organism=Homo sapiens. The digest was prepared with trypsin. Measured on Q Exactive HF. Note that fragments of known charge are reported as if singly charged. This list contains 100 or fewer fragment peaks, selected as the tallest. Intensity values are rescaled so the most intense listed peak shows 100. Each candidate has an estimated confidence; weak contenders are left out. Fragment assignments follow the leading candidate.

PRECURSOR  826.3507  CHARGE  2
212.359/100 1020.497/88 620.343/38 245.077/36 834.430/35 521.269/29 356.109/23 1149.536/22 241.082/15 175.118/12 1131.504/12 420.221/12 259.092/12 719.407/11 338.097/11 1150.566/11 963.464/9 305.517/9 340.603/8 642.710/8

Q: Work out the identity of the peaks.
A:
175.118	y1
420.221	y4
521.269	y5
620.343	y6
719.407	y7
834.430	y8
963.464	y9
1020.497	y10
1149.536	y11
259.092	b2
241.082	b2-H2O
356.109	b3-H2O
245.077	internal ED

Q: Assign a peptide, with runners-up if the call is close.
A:
1) EEDEEGEDVVTSTGR	0.99

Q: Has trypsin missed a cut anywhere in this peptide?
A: Missed sites: 0.